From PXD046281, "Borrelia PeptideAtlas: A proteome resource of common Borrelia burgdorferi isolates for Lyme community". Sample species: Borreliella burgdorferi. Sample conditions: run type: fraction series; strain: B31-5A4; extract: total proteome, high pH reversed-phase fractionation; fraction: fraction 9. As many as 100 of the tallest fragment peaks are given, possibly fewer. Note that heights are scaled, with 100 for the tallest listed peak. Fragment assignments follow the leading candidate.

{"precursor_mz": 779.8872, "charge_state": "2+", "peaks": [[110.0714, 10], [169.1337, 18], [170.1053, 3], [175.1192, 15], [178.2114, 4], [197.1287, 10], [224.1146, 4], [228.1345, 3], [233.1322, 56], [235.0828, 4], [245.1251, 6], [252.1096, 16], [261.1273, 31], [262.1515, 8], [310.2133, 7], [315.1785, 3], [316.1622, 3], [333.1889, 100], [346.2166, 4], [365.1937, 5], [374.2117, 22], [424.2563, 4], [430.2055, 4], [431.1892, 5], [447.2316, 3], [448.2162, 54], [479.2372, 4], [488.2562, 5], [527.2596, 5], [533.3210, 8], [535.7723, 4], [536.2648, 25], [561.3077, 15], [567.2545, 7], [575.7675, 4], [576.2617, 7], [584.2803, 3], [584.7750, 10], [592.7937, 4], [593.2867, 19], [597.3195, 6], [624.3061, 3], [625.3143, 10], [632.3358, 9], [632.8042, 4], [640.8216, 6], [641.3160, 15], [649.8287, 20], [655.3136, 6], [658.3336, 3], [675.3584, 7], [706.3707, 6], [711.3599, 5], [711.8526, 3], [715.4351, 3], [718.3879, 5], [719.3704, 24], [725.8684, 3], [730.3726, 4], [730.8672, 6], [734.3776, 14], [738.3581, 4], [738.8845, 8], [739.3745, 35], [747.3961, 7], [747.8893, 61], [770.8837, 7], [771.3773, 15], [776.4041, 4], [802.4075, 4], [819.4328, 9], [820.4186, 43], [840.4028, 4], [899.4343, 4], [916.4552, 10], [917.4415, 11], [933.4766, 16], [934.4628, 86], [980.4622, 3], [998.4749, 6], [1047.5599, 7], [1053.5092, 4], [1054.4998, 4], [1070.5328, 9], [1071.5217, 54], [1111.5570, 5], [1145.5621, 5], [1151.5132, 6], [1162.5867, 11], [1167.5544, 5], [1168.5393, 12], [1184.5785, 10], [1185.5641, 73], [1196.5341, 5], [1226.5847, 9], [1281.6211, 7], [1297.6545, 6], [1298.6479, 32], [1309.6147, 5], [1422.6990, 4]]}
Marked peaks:
- y1, 175.12
- y2, 262.15
- y3, 333.19
- y4, 448.22
- y6, 632.34
- y7, 719.37
- y8, 820.42
- y9, 934.46
- y10, 1071.52
- y10(2+), 536.26
- y11, 1185.56
- y11(2+), 593.29
- y12, 1298.65
- y12(2+), 649.83
- y13(2+), 706.37
- b2, 261.13
- b3, 374.21
- b4, 488.26
- b5, 625.31
- b7, 840.40
- b9, 998.47
- b10, 1111.56
- b11, 1226.58
- y2-NH3, 245.13
- y3-H2O, 315.18
- y3-NH3, 316.16
- y4-H2O, 430.21
- y4-NH3, 431.19
- y8-H2O, 802.41
- y9-H2O, 916.46
- y9-NH3, 917.44
- y10-H2O, 1053.51
- y10-NH3, 1054.50
- y10-H2O(2+), 527.26
- y11-H2O, 1167.55
- y11-NH3, 1168.54
- y11-H2O(2+), 584.28
- y11-NH3(2+), 584.78
- y12-NH3, 1281.62
- y12-NH3(2+), 641.32
- b2-CH4SO, 197.13
- b3-CH4SO, 310.21
- b4-CH4SO, 424.26
- b5-CH4SO, 561.31
- b6-CH4SO, 675.36
- b7-CH4SO, 776.40
- b9-H2O, 980.46
- b10-CH4SO, 1047.56
- b11-CH4SO, 1162.59
- a2, 233.13
- a3, 346.22
- a5, 597.32
- p-CH4SO(2+), 747.89
- p-H2O(2+), 770.88
- p-NH3(2+), 771.38
- internal NH-CO, 224.11
- internal IN, 228.13
- internal NH, 252.11
- internal INH, 365.19
- internal INHN, 479.24
- imm(H), 110.07
Ranking:
#1 M(+15.99)IINHNTSAIN(+0.98)ASR, 0.99
Precursor error: +1.9 ppm | Share of listed intensity explained: 80% | Observed mass: 1557.760 Da | Residues whose order the peaks leave open: none